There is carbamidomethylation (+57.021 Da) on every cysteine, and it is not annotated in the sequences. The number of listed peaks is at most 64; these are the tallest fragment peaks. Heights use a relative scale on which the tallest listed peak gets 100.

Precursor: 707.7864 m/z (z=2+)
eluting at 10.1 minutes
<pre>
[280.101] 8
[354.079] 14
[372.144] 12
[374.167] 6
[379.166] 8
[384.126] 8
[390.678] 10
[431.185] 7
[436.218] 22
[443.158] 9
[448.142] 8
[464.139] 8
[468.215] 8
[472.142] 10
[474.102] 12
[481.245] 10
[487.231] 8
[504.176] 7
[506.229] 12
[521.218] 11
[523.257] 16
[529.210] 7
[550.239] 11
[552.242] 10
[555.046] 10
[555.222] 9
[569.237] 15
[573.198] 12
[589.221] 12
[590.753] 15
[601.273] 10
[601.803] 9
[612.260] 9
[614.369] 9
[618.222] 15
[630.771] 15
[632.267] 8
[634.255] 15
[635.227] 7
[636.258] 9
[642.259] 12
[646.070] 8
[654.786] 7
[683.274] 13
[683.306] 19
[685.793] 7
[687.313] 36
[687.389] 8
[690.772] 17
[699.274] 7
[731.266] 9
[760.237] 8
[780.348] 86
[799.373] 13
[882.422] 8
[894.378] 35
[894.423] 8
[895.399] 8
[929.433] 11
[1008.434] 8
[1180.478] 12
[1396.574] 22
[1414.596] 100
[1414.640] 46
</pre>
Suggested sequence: FSDGNNPCSSSSR - very strong
Formula: C54H83N19O24S
Error: +0.2 ppm
Observed mass: 1413.558 Da
Order taken from the database: D3-G4, S10-R13
Fragment annotation:
<pre>
[280.101] 8 (n/a)
[354.079] 14 (n/a)
[372.144] 12 (n/a)
[374.167] 6 (n/a)
[379.166] 8 (n/a)
[384.126] 8 (n/a)
[390.678] 10 (y7^2)
[431.185] 7 (n/a)
[436.218] 22 (y4)
[443.158] 9 (n/a)
[448.142] 8 (n/a)
[464.139] 8 (n/a)
[468.215] 8 (n/a)
[472.142] 10 (n/a)
[474.102] 12 (n/a)
[481.245] 10 (n/a)
[487.231] 8 (n/a)
[504.176] 7 (b5-17)
[506.229] 12 (y5-17)
[521.218] 11 (n/a)
[523.257] 16 (y5)
[529.210] 7 (n/a)
[550.239] 11 (n/a)
[552.242] 10 (n/a)
[555.046] 10 (n/a)
[555.222] 9 (n/a)
[569.237] 15 (n/a)
[573.198] 12 (n/a)
[589.221] 12 (n/a)
[590.753] 15 (n/a)
[601.273] 10 (n/a)
[601.803] 9 (n/a)
[612.260] 9 (n/a)
[614.369] 9 (n/a)
[618.222] 15 (b6-17)
[630.771] 15 (n/a)
[632.267] 8 (n/a)
[634.255] 15 (y12^2)
[635.227] 7 (n/a)
[636.258] 9 (n/a)
[642.259] 12 (n/a)
[646.070] 8 (n/a)
[654.786] 7 (n/a)
[683.274] 13 (y6)
[683.306] 19 (n/a)
[685.793] 7 (n/a)
[687.313] 36 (n/a)
[687.389] 8 (n/a)
[690.772] 17 (n/a)
[699.274] 7 (precursor-17^2)
[731.266] 9 (n/a)
[760.237] 8 (n/a)
[780.348] 86 (y7)
[799.373] 13 (n/a)
[882.422] 8 (n/a)
[894.378] 35 (y8)
[894.423] 8 (n/a)
[895.399] 8 (n/a)
[929.433] 11 (n/a)
[1008.434] 8 (y9)
[1180.478] 12 (y11)
[1396.574] 22 (n/a)
[1414.596] 100 (n/a)
[1414.640] 46 (n/a)
</pre>

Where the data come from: The sample originates from Arabidopsis thaliana. The sample: material: seedlings; time: 10 days; extract: anti-GFP immunoprecipitation. The peptides come from proteins digested with trypsin. Instrument used: timsTOF Pro. Fragmentation used: CID.